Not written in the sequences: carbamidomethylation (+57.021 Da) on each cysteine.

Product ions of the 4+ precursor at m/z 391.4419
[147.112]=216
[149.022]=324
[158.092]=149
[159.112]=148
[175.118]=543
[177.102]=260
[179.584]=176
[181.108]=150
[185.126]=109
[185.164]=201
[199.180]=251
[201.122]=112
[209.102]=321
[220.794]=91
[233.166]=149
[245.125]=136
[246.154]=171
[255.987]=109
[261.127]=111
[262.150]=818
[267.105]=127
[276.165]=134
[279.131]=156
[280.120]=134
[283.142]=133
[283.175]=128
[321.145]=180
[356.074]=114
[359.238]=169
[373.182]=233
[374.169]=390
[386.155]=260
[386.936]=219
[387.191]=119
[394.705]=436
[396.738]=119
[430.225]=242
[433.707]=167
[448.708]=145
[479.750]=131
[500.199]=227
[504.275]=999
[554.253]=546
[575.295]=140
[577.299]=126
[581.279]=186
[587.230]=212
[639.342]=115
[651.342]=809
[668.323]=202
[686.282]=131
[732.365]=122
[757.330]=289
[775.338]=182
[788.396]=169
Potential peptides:
* EHHNSVAHFLESR (99%)
PTMs: none; Elemental formula: C67H99N23O21; Calculated monoisotopic mass: 1561.7386 Da; Backbone bonds with an ion: 8 of 12
Matched peaks: y1-17 158.092, y1 175.118, AH-28 internal 181.108, AH internal 209.102, y2-17 245.125, y2 262.150, b2 267.105, y3-18 373.182, y3-17 374.169, b3-18 386.155, precursor-18^4+ 386.936, precursor-17^4+ 387.191, y6^2+ 394.705, y7^2+ 430.225, y8^2+ 479.750, b4-18 500.199, y4 504.275, b5-18 587.230, y5 651.342, b6-18 686.282, b7-18 757.330, b7 775.338, y6 788.396

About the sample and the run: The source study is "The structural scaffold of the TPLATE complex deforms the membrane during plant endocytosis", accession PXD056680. The sample is from Arabidopsis thaliana. The sample was digested using trypsin.